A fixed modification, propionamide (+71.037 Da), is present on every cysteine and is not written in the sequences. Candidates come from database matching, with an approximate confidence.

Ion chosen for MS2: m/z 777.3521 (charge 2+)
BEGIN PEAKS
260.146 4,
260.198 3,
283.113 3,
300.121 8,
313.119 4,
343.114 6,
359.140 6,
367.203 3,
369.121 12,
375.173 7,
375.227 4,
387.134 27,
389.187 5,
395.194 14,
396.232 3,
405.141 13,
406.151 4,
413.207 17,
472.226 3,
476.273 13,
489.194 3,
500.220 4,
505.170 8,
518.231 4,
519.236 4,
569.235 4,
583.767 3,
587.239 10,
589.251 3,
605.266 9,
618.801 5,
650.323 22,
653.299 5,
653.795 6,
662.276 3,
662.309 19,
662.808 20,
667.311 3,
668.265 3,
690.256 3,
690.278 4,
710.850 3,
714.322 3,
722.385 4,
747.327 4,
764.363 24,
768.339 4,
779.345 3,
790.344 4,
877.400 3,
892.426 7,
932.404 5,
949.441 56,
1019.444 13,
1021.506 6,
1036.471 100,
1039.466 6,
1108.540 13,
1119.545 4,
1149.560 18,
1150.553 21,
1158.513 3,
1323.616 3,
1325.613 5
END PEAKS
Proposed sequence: ETCLSGQNCTDIK
Assignment confidence: 0.99
Modifications: only the fixed ones
Theoretical neutral mass: 1552.6861 Da
Error: +2.3 ppm
Share of listed intensity explained: 68%
Bond coverage: 10 of 12
Protein's organism: Homo sapiens
Measured neutral mass: 1552.690 Da
Order not fixed by the main ion series: E1-T2, I12-K13
What each peak is:
y9: 1036.471
y8: 949.441
b3-H2O: 387.134
y6: 764.363
y5: 650.323
y11++ 13C: 662.808
y11++: 662.309
y10: 1149.560
b3: 405.141
y4: 476.273
y9-NH3: 1019.444
b5-H2O: 587.239
b5: 605.266
NCTD internal: 505.170
y7: 892.426
CLS internal: 375.173
y11-NH3++: 653.795
y11-H2O++: 653.299
y8-NH3: 932.404
TCL internal: 389.187
b4-H2O: 500.220
y6-NH3: 747.327
precursor-H2O++: 768.339
b4: 518.231
y3: 375.227
b7: 790.344
b6: 662.276
y11: 1323.616
y2: 260.198

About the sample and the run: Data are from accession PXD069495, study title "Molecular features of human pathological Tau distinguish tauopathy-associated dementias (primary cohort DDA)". Sampled organism(s): Homo sapiens. Recorded for this sample: material: cerebral cortex; clinical group: Alzheimer disease; extract: sarkosyl-insoluble fraction. Proteolytic enzyme: trypsin. Instrument: timsTOF Pro.